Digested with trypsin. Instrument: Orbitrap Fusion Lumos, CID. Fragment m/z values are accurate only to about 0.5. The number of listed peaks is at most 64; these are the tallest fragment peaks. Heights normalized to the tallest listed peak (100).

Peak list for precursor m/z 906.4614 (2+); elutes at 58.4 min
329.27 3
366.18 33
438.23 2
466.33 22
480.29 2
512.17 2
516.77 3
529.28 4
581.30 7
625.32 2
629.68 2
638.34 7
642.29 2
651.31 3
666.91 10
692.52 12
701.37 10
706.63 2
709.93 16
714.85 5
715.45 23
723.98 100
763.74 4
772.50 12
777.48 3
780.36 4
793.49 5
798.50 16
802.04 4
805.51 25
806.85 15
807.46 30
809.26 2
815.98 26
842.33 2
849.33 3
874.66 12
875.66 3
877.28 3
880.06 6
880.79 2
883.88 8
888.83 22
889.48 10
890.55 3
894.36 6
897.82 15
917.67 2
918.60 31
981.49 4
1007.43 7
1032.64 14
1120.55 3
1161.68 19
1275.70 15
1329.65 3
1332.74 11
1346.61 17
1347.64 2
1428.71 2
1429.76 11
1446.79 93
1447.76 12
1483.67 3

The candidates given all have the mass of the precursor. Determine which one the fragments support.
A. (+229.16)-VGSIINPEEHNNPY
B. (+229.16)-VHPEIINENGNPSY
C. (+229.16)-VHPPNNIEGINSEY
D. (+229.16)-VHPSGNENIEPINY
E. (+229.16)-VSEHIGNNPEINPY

The answer is B.

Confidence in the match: very strong, 99%
Fragment assignments: [(723.98, "b11++"), (1446.79, "b11"), (366.18, "y3"), (918.60, "b6"), (815.98, "b13++"), (805.51, "b5"), (466.33, "b2"), (1161.68, "b8"), (1346.61, "y12"), (1275.70, "b9"), (897.82, "parent-H2O++"), (1032.64, "b7"), (1447.76, "b11 isotope"), (772.50, "b12++"), (692.52, "b4"), (1429.76, "b11-NH3"), (1332.74, "b10"), (666.91, "b10++"), (638.34, "b9++"), (1007.43, "y9"), (894.36, "y8"), (780.36, "y7"), (877.28, "y8-NH3"), (1329.65, "y12-NH3"), (1483.67, "y13"), (651.31, "y6"), (777.48, "a5"), (329.27, "b1"), (1120.55, "y10"), (438.23, "a2"), (480.29, "y4"), (1428.71, "b11-H2O"), (1347.64, "y12 isotope")]